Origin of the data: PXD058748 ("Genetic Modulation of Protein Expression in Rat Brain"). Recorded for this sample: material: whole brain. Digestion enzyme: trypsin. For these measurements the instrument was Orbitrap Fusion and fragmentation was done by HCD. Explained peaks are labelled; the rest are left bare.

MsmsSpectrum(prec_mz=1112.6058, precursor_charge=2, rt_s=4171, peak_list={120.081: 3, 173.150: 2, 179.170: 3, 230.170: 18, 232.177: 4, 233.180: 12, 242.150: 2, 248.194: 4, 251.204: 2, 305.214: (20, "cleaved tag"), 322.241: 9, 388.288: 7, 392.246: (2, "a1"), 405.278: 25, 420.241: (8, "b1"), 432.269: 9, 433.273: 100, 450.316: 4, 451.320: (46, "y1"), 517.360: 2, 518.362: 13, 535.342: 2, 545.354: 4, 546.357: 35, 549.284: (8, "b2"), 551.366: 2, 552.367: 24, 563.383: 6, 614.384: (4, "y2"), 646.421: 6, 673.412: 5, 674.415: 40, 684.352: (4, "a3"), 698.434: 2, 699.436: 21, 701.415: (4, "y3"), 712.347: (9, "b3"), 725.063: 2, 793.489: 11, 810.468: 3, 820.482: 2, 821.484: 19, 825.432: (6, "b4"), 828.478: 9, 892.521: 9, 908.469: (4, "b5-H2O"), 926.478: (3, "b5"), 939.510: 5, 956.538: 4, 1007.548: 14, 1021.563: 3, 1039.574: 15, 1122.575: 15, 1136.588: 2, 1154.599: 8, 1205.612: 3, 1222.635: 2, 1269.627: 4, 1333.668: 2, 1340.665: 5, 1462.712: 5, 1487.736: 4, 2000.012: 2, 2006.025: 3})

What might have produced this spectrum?
(tmtpro)-DEYITIENLGASYK(tmtpro)
Estimated probability: 99%

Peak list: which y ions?
y1, y2 and y3.

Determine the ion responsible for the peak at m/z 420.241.
The peak at m/z 420.241 comes from b1, that is, the first residue (D), charge 1+.

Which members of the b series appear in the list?
b1, b2, b3, b4 and b5.